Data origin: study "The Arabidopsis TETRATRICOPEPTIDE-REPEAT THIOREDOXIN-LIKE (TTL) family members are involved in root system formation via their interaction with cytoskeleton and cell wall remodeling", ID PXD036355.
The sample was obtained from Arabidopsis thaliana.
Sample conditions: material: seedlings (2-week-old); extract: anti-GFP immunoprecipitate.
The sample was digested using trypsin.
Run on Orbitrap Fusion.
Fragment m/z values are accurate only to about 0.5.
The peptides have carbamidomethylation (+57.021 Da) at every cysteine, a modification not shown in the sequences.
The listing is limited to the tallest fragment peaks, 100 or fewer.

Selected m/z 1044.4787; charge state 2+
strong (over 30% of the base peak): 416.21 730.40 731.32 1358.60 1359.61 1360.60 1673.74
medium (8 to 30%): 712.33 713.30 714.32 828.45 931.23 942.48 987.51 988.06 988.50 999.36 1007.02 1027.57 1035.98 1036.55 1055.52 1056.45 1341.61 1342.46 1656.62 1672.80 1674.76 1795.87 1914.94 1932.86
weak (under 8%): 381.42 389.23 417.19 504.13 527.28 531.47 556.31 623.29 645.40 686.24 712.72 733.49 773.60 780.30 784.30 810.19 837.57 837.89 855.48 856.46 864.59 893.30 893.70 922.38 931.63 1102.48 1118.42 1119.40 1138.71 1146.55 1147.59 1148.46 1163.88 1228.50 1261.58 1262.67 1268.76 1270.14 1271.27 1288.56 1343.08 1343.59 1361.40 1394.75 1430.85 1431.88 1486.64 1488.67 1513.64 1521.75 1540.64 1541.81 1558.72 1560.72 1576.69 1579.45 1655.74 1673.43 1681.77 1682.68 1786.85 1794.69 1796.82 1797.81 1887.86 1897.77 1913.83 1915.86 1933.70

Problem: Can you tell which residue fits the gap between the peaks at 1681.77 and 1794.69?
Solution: With a residue mass of 113.08, leucine or isoleucine (L/I) matches the gap of 112.92.

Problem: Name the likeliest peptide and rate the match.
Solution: RHICFSGQCPDQADLQR - almost certain, 99%

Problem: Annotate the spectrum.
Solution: b11 isotope at 1359.61, b11 at 1358.60, y6 at 730.40, y3 at 416.21, y6 isotope at 731.32, y6-17 at 713.30, b14 at 1672.80, b11-17 at 1341.61, y6-18 at 712.33, y7-17 at 828.45, y16-17 at 1914.94, y8 at 942.48, b11-17 isotope at 1342.46, y3 isotope at 417.19, y9 at 1102.48, b9 at 1146.55, b12 at 1486.64, y16-17 isotope at 1915.86, y4 at 531.47, y13 at 1521.75, y15 at 1794.69, b14-17 at 1655.74, a5 at 686.24, y14 at 1681.77, b6-17 at 784.30, b3-18 at 389.23, b13-17 at 1540.64

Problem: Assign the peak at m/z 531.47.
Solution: m/z 531.47 represents y4, namely the last 4 residues (DLQR), charge 1+.

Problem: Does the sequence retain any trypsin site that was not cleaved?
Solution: No cut occurred after R1, so the count is 1.

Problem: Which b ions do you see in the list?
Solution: b9, b11, b12 and b14.

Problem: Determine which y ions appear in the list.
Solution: y3, y4, y6, y8, y9, y13, y14 and y15.